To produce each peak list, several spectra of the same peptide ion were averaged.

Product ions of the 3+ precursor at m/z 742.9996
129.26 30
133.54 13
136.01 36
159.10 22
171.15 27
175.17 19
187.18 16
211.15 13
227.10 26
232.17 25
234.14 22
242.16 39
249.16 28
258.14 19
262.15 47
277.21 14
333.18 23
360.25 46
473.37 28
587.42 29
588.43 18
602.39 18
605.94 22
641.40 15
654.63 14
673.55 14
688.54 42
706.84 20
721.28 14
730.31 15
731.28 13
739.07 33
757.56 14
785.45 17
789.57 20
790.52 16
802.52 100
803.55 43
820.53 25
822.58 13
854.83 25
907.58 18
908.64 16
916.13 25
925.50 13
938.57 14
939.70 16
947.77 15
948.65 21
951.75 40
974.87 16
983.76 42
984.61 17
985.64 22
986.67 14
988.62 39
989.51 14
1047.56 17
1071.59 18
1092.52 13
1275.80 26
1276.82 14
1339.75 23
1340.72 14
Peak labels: 159.10 is immonium W, 175.17 is y1, 232.17 is y2, 234.14 is a2, 262.15 is b2, 333.18 is b3, 360.25 is y4, 473.37 is y5, 587.42 is y6, 688.54 is y7, 739.07 is y14(2+), 785.45 is y8-NH3, 789.57 is y15(2+), 802.52 is y8, 803.55 is y8 M+1, 925.50 is b16-H2O(2+), 983.76 is y18(2+), 988.62 is y10, 989.51 is y10 M+1, 1092.52 is b9, 1339.75 is y13, 1340.72 is y13 M+1
Interpretation: TC(+57.02)AWMTHGFM(+15.99)SVNTNIGAGR (prob. 0.98)
PTMs: carbamidomethylation on C2 and oxidation on M10
Formula: C93H143N29O29S3
Calculated monoisotopic mass: 2225.9769 Da
Share of listed intensity explained: 45%
Bond coverage: 14 of 19
Order taken from the database: T1-C2, W4-M5, G8-F9, S11-V12, G17-A18

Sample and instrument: Origin (species): Zea mays. The fragmentation method was HCD. Fragment masses are of low resolution, good to about 0.5 m/z.